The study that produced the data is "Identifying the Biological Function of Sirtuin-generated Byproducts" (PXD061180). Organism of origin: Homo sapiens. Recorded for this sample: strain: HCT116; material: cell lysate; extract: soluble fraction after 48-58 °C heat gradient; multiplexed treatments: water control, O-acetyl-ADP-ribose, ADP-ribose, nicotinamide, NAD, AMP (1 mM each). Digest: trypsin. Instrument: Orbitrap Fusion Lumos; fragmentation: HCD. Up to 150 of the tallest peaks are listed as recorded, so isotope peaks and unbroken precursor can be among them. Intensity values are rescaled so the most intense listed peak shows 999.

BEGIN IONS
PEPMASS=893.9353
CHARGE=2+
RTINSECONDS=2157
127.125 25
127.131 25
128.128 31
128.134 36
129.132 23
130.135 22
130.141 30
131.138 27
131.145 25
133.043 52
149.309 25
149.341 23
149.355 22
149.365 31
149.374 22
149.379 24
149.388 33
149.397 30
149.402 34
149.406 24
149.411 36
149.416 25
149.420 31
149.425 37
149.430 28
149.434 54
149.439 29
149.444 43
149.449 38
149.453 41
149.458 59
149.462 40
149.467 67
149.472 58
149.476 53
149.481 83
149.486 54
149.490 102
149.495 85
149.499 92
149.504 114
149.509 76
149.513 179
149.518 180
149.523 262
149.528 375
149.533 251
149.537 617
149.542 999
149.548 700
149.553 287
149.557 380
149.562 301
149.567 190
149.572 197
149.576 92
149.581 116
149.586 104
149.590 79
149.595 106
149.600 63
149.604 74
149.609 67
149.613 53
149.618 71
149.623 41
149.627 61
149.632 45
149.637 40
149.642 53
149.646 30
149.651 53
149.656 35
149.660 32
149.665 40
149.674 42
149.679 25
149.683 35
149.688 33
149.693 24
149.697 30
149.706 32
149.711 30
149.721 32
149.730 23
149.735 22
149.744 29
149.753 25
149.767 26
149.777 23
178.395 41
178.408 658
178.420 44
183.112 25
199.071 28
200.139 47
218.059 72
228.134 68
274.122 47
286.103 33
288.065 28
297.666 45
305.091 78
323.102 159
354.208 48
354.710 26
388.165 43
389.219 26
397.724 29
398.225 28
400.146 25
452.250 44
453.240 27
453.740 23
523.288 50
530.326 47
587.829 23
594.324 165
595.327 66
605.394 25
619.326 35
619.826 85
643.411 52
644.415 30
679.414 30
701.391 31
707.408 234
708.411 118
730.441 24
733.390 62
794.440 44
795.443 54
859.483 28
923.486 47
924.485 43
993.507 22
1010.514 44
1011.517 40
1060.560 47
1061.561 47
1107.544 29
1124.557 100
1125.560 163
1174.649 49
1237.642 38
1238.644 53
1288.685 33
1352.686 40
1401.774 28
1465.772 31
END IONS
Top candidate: [TMTpro]-M[Oxidation]AAISESNINLC[Carbamidomethyl]GS
Certainty: 90%
Alternative assignments: none close
PTMs: a TMTpro tag on the N-terminus, oxidation on M1 and carbamidomethylation on C12; Formula: C66[13C]7H124N18[15N]2O27S2; Theoretical neutral mass: 1785.8562 Da; Precursor error: -0.1 ppm; Intensity explained: 16%; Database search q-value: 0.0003; Source protein: Transketolase (TKT, P29401); Species: Homo sapiens; Observed mass: 1785.856 Da; Residues whose order the peaks leave open: N10-L11, C12-S14
Peak identities: 707.408 [b(4)], 594.324 [b(3)], 323.102 [y(3)], 708.411 [b(4) iso1], 1124.557 [b(8)], 305.091 [y(3)-H2O], 595.327 [b(3) iso1], 1238.644 [b(9) iso1], 643.411 [b(4)-CH4SO], 133.043 [immonium C(cam)], 523.288 [b(2)], 1061.561 [b(8)-CH4SO iso1], 530.326 [b(3)-CH4SO], 923.486 [b(6)], 1060.560 [b(8)-CH4SO], 452.250 [b(1)], 794.440 [b(5)], 1010.514 [b(7)], 924.485 [b(6) iso1], 1011.517 [b(7) iso1], 1237.642 [b(9)], 128.134 [tag reporter], 128.128 [tag reporter], 644.415 [b(4)-CH4SO iso1], 679.414 [a(4)], 130.141 [tag reporter], 859.483 [b(6)-CH4SO], 131.138 [tag reporter], 127.125 [tag reporter], 131.145 [tag reporter], 127.131 [tag reporter], 730.441 [b(5)-CH4SO], 129.132 [tag reporter], 130.135 [tag reporter]